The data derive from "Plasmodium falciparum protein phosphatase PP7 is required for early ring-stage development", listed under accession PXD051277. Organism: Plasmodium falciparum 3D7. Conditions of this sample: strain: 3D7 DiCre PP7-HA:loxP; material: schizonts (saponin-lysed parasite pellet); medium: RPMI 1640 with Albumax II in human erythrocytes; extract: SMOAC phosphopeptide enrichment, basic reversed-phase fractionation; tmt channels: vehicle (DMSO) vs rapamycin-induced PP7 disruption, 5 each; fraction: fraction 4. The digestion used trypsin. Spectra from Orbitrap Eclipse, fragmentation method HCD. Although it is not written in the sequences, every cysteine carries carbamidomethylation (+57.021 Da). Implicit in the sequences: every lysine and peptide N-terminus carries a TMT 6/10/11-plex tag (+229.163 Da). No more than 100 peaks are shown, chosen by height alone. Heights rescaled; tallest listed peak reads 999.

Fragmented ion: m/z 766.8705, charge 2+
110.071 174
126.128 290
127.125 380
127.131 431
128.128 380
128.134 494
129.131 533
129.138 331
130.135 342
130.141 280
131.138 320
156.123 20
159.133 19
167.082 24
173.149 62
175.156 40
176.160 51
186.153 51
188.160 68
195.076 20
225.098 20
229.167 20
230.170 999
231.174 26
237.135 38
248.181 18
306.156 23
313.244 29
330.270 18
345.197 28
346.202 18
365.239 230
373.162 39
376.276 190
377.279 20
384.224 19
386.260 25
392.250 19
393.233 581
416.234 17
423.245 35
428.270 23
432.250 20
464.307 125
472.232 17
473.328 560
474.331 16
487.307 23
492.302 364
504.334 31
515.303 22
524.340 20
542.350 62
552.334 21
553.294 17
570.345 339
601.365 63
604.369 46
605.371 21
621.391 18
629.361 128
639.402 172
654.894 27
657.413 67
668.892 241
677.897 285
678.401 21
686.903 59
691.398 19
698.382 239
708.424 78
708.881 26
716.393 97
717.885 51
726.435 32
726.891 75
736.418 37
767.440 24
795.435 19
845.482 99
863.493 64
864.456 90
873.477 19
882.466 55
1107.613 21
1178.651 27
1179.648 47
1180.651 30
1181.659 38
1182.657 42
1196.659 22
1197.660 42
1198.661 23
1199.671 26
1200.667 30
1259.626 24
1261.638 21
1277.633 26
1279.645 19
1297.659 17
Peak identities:
m/z 376.276: y1 +K
m/z 473.328: y2 +P
m/z 393.233: b1 +Y
m/z 492.302: b2 +V
m/z 629.361: b3 +H
m/z 542.350: y3-H3PO4
m/z 639.402: y4-H3PO4
m/z 472.232: y6-H3PO4++
m/z 698.382: b4-H3PO4
m/z 795.435: b5-H3PO4
m/z 365.239: a1
m/z 464.307: a2
m/z 601.365: a3
m/z 717.885: precursor-H3PO4++
m/z 237.135: internal VH
m/z 110.071: H immonium
m/z 230.170: intact tag
m/z 126.128: reporter ion
m/z 127.125: reporter ion
m/z 127.131: reporter ion
m/z 128.128: reporter ion
m/z 128.134: reporter ion
m/z 129.131: reporter ion
m/z 129.138: reporter ion
m/z 130.135: reporter ion
m/z 130.141: reporter ion
m/z 131.138: reporter ion
m/z 231.174: intact tag 13C
m/z 377.279: y1 13C
m/z 474.331: y2 13C
Top candidate: YVHS(+79.97)PS(+79.97)PK - very high
Mods: phosphorylation on S4 and phosphorylation on S6 | Elemental formula: C58[13C]8H105N13[15N]2O22P2 | Calculated mass: 1531.7243 Da | Intensity explained: 71% | Bond coverage: 5 of 7 | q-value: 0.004 | Protein: Cyclin-dependent kinase 2 homolog (PF3D7_0417800, Q8I1Q9) | Observed mass: 1531.726 Da